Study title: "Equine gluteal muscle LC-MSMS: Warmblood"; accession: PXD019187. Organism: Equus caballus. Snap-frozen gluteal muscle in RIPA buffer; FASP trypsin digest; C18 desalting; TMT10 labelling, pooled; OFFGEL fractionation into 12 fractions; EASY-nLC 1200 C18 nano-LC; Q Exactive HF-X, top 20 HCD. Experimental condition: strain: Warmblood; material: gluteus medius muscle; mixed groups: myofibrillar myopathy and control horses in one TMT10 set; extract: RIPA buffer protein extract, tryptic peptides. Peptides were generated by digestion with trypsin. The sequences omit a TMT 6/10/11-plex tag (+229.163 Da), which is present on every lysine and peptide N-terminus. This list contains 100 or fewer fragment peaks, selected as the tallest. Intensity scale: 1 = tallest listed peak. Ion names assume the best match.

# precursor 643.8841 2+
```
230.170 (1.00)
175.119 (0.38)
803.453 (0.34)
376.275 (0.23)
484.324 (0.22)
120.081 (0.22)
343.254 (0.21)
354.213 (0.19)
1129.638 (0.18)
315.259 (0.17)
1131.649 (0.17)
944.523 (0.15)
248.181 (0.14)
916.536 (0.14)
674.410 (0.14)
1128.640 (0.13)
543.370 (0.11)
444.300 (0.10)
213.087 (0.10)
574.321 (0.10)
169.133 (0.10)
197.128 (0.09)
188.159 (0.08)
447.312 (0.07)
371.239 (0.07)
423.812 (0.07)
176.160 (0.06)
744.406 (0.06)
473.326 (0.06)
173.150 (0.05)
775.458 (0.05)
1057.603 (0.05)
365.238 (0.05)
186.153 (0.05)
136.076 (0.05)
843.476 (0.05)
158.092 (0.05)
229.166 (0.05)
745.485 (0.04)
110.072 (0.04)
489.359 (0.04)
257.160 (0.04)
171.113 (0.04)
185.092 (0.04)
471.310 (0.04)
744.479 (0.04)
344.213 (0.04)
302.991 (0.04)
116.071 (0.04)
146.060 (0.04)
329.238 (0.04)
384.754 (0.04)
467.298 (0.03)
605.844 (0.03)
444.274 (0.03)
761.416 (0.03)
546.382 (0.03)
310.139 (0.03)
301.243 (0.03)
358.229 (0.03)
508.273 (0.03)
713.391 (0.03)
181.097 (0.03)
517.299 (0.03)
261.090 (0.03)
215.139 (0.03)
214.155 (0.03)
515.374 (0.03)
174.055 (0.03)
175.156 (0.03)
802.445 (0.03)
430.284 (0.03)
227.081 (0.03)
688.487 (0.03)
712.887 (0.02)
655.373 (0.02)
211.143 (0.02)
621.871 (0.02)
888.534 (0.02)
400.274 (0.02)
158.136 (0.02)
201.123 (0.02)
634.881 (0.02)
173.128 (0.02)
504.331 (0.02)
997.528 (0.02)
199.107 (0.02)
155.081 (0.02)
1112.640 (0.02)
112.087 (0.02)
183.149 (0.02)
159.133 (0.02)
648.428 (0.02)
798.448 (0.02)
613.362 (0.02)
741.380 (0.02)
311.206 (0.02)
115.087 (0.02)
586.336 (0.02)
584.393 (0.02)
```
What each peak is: 175.119 -> y1+ +R | 371.239 -> y3+ +PV | 484.324 -> y4+ +L | 613.362 -> y5+ +E | 744.406 -> y6+ +M | 843.476 -> y7+ +V | 944.523 -> y8+ +T | 343.254 -> b1+ +L | 444.300 -> b2+ +T | 543.370 -> b3+ +V | 674.410 -> b4+ +M | 803.453 -> b5+ +E | 916.536 -> b6+ +L | 158.092 -> y1-NH3+ | 257.160 -> y2-NH3+ | 354.213 -> y3-NH3+ | 467.298 -> y4-NH3+ | 315.259 -> a1+ | 515.374 -> a3+ | 775.458 -> a5+ | 634.881 -> precursor-H2O++ | 112.087 -> imm(R-NH3) | 230.170 -> cleaved tag
Ranking:
#1 LTVMELPVR (secure)
Modified residues: only the fixed ones; Monoisotopic mass: 1285.7631 Da; Explained intensity: 49%; Cleavages seen: 7 of 8; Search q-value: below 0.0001; Order taken from the database: P7-V8